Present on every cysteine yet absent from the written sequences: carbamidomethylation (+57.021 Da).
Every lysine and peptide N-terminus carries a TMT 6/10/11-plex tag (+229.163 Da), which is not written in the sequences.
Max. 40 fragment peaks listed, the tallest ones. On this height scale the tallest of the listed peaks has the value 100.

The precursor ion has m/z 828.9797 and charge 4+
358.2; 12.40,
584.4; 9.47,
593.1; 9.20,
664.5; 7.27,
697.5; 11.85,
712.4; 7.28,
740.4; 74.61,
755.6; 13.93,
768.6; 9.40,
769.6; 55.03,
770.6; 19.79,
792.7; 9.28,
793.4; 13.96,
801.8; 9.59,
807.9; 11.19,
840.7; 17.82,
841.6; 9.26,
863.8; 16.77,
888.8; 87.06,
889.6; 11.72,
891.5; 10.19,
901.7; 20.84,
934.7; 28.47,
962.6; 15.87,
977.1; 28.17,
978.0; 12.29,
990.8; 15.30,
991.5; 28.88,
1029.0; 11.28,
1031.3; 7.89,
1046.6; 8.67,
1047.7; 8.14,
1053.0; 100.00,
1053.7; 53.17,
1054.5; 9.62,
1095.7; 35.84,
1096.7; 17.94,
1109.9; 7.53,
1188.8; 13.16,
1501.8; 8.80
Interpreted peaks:
1095.7,y10
888.8,y14²⁺
807.9,y17³⁺ +CQK
664.5,b4
793.4,b5 +E
769.6,b9²⁺
1109.9,b13²⁺
740.4,b13³⁺
863.8,b17³⁺
977.1,b20³⁺ +LVQ
593.1,y14³⁺ or b3
1096.7,y10 isotope
Top hit: LSYAEVCQKPPKEPSSVLVQPLR
How sure: 0.99
Other possibilities: nothing close
Modifications: only the fixed ones
Monoisotopic mass: 3311.8884 Da
Bonds covered: 7 of 22
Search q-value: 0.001
Source protein: La-related protein 4 (LARP4, Q71RC2)
Residues: 617-639
Taxon: Homo sapiens
Precursor neutral mass: 3311.890 Da

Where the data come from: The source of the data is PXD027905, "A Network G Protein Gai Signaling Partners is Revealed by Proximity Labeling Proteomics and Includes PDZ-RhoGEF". The sample was prepared from Homo sapiens. Digestion was done with trypsin. The peptide ions were fragmented by CID; the mass spectrometer was Orbitrap Fusion. Fragment masses are of low resolution, good to about 0.5 m/z.